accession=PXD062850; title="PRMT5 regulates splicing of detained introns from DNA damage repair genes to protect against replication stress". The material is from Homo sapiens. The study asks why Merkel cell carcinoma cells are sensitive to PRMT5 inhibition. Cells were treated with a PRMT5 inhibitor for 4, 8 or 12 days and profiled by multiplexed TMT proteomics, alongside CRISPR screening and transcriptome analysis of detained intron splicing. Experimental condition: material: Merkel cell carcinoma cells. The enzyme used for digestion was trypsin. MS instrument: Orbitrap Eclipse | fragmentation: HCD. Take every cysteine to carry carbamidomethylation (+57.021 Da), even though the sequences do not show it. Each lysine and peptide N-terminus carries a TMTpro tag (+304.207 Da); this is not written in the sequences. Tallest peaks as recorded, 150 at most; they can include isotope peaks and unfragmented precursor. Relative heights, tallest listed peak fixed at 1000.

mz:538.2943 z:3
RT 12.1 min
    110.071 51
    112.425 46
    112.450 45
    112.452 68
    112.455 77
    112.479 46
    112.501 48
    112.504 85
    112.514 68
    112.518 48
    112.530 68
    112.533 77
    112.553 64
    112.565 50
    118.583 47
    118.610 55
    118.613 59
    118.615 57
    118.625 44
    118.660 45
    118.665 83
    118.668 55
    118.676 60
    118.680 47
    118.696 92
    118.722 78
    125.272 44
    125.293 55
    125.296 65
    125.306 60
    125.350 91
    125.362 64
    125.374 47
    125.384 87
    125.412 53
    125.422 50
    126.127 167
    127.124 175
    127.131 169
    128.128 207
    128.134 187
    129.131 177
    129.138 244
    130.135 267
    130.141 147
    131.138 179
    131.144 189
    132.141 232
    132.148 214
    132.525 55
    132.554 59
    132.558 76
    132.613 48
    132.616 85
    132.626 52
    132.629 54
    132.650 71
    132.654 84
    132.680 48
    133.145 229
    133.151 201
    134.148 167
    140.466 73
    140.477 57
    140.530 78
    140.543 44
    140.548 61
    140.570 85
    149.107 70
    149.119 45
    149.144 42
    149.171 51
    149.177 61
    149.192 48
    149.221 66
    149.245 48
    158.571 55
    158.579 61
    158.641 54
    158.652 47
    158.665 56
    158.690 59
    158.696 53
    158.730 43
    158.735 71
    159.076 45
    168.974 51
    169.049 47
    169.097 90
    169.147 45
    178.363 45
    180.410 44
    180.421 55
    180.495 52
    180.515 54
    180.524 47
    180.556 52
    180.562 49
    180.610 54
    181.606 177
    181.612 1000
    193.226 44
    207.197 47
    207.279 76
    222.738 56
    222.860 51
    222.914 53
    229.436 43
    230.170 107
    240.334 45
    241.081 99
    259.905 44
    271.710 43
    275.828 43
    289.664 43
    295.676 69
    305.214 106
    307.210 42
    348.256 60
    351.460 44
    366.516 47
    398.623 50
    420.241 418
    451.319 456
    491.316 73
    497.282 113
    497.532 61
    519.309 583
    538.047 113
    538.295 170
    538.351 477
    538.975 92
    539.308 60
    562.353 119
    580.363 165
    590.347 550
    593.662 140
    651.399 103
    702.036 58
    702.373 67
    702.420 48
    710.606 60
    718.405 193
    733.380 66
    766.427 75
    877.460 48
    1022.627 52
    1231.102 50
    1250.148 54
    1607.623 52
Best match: DVAQEDAEK
Confidence in the match: 99%
Modified residues: only the fixed ones
Elemental formula: C56[13C]14H115N13[15N]4O25
Calculated mass: 1611.8601 Da
Matched intensity: 42%
Cleavages seen: 8 of 8
Source protein: Ral GTPase-activating protein subunit alpha-2 (RALGAPA2, Q2PPJ7)
Location: 449-457
Organism: Homo sapiens
Stretches of unproven order: none
Annotated peaks: y1 = 451.319 | y2 = 580.363 | y3 = 651.399 | y4 = 766.427 | b1 = 420.241 | b2 = 519.309 | b3 = 590.347 | b4 = 718.405 | y5-H2O = 877.460 | a2 = 491.316 | a3 = 562.353 | parent^3 = 538.295 | whole tag = 305.214 | tag reporter = 126.127 | tag reporter = 127.124 | tag reporter = 127.131 | tag reporter = 128.128 | tag reporter = 128.134 | tag reporter = 129.131 | tag reporter = 129.138 | tag reporter = 130.135 | tag reporter = 130.141 | tag reporter = 131.138 | tag reporter = 131.144 | tag reporter = 132.141 | tag reporter = 132.148 | tag reporter = 133.145 | tag reporter = 133.151 | tag reporter = 134.148